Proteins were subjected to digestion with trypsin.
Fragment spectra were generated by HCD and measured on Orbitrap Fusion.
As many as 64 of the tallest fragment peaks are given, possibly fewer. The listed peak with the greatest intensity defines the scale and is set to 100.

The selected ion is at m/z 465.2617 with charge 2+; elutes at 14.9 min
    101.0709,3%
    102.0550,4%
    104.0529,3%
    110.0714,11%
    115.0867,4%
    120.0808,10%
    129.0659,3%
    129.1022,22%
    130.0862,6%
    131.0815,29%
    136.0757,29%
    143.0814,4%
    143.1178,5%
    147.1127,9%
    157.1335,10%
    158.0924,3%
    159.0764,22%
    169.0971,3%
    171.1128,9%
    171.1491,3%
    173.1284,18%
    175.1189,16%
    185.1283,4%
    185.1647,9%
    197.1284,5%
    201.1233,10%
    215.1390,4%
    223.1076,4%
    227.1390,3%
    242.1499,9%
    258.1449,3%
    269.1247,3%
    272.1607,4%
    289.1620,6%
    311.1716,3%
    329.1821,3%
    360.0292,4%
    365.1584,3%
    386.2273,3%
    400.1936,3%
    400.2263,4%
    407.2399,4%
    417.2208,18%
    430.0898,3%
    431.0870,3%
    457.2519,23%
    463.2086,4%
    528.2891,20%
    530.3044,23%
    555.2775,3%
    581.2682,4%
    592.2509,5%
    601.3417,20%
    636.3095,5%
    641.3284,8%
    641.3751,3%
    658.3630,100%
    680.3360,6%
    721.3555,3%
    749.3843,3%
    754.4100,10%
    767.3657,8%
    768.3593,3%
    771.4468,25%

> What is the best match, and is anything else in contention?
GTLGALQNR [99%]

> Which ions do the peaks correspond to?
101.0709 imm. Q
129.0659 internal GA
131.0815 a2+
143.1178 internal LG-CO
157.1335 internal AL-CO
158.0924 y1-NH3+
159.0764 b2+
171.1128 internal LG
175.1189 y1+
185.1283 internal AL
197.1284 internal TL-H2O
215.1390 internal TL
242.1499 internal LQ
272.1607 b3+
289.1620 y2+
311.1716 b4-H2O+
329.1821 b4+
386.2273 y7++
400.1936 y3-NH3+
417.2208 y3+
530.3044 y4+
601.3417 y5+
658.3630 y6+
771.4468 y7+

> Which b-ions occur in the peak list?
b2, b3 and b4.

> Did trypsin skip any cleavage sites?
There are none.